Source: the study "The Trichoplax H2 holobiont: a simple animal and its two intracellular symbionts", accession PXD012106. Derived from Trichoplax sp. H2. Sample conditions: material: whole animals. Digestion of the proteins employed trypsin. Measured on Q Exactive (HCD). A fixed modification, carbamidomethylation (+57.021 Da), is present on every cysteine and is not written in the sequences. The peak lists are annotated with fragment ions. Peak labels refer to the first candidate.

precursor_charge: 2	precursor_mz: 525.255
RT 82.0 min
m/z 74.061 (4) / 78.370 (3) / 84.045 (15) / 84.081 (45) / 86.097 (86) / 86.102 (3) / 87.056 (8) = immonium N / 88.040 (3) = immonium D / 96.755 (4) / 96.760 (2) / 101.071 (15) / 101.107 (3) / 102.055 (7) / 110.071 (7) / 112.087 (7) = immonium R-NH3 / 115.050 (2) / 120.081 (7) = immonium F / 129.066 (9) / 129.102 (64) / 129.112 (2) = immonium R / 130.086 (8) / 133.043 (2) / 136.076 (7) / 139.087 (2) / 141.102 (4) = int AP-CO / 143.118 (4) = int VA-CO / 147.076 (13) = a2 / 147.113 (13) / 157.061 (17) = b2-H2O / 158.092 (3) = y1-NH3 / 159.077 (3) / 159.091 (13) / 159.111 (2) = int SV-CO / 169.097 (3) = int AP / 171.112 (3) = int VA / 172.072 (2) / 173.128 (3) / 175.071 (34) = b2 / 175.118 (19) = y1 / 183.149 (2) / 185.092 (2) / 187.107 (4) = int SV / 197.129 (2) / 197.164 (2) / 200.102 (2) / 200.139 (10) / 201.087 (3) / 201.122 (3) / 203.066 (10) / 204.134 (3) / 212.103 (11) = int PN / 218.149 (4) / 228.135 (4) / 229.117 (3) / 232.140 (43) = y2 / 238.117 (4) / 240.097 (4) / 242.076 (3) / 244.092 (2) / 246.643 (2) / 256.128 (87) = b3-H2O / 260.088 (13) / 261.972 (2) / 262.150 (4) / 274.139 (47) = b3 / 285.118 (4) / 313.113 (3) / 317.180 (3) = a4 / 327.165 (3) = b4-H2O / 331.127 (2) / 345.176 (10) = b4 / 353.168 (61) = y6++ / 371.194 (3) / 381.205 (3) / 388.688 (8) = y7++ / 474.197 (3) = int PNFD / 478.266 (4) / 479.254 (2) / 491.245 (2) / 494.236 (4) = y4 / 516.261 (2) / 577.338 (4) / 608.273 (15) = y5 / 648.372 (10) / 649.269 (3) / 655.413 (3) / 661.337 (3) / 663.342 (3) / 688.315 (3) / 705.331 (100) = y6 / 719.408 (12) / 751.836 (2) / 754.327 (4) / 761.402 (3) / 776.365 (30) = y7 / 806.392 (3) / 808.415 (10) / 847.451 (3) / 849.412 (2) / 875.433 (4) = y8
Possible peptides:
* SSVAPNFDGR, 99%
Modifications: none
Intensity explained: 53%
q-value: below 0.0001
Protein: Sarcosine dehydrogenase, mitochondrial (TRIADDRAFT_53512, B3RPF1)
Residues: 697-706
Observed mass: 1048.495 Da